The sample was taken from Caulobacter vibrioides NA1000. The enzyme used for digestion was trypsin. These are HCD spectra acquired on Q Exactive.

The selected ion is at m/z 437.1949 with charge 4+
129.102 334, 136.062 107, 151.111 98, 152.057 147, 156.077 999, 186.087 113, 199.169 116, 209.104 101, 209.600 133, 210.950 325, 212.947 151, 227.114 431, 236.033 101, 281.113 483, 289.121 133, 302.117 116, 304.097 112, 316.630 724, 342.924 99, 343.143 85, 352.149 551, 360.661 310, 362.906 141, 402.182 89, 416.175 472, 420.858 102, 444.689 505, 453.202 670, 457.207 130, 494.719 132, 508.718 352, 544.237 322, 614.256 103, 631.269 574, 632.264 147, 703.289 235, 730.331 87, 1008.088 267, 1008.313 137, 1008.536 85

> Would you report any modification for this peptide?
No, nothing to report.

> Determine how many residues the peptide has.
It contains 17 residues.

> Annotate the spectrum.
  156.08 y1 +H
  227.11 y2 +A
  457.21 y4 +TE
  544.24 y5 +S
  631.27 y6 +S
  730.33 y7 +V
  281.11 b5++
  316.63 b6++ +A
  703.29 b7 +A
  352.15 b7++
  416.18 b8++ +Q
  444.69 b9++ +G
  508.72 b10++ +Q
  209.10 y2-H2O
  343.14 b7-H2O++
  186.09 internal QG

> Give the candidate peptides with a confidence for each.
HNGHDAAQGQVSSTEAH
Probability correct: 0.99
Could also be: nothing close

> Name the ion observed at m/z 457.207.
m/z 457.207 represents y4, namely the last 4 residues (TEAH), charge 1+.

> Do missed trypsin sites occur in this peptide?
There are none.

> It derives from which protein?
Efflux pump membrane transporter (acrB2, A0A0H3C4R5), residues 1035 to 1051.